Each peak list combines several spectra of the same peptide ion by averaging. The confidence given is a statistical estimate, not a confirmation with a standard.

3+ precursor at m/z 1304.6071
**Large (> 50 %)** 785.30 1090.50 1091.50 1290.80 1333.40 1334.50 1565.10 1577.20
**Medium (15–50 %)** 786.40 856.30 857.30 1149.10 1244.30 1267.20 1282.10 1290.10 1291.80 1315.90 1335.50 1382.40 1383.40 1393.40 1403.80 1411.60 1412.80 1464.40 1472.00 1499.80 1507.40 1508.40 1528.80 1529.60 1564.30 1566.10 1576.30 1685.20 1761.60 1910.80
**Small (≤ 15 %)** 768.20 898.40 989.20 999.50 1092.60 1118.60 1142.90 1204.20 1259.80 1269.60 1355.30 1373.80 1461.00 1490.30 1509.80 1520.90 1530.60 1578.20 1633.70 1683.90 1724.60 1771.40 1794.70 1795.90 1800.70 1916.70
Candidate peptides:
* SPSTSSTIHSYGQPPTTANYGSQTEELPHAPSGPAGSGR [fairly high]
Modified residues: none; Monoisotopic mass: 3910.7994 Da; Share of listed intensity explained: 52%; From protein: Protein bassoon (Bsn, O88778); Location: 1402-1440; Residues the ladder does not order: S1-I8, G12-Q13, P14-T16, T17-A18, Y20-E25, P28-H29, P31-G33, P34-R39
Interpreted peaks:
m/z 785.30: y9
m/z 856.30: y10
m/z 1090.50: y12
m/z 999.50: y20++
m/z 1142.90: y23++
m/z 1290.10: y26++
m/z 1382.40: y28++
m/z 1464.40: y29++
m/z 1576.30: y31++
m/z 898.40: b9
m/z 1333.40: b13
m/z 1800.70: b18
m/z 1290.80: b25++
m/z 1355.30: b26++
m/z 1411.60: b27++
m/z 1528.80: b29++
m/z 1564.30: b30++
m/z 1685.20: b33++
m/z 768.20: y9-NH3
m/z 786.40: y9 isotope
m/z 1091.50: y12 isotope
m/z 1334.50: b13 isotope

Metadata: The sample originates from Rattus norvegicus. The spectra were recorded with CID fragmentation. Low-resolution MS/MS; allow 0.5 m/z on fragment masses.